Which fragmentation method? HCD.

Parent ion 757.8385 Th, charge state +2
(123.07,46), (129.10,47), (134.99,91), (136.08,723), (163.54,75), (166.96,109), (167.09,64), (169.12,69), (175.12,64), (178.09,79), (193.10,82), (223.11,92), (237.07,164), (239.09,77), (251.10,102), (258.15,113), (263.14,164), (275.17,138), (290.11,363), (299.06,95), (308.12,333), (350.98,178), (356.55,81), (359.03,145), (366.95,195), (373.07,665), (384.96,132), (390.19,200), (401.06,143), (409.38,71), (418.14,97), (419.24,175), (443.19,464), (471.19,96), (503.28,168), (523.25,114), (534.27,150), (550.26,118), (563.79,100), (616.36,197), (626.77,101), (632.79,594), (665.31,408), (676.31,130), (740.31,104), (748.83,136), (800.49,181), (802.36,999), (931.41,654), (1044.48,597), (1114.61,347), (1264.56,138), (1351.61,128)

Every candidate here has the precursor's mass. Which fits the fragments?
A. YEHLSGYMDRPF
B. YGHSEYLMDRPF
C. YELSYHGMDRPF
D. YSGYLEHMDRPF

Candidate D: YSGYLEHMDRPF. Looking at matched b and y ions, we get 7 for A, 7 for B, 7 for C and 15 for D.

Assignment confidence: confident
Annotated peaks: 136.08 is Imm-Y, 223.11 is a2, 251.10 is b2, 263.14 is y2, 290.11 is b3-H2O, 308.12 is b3, 419.24 is y3, 443.19 is a4, 471.19 is b4, 534.27 is y4, 626.77 is b10++, 632.79 is y10++, 665.31 is y5, 676.31 is y11++, 748.83 is prec-H2O++, 802.36 is y6, 931.41 is y7, 1044.48 is y8, 1264.56 is y10, 1351.61 is y11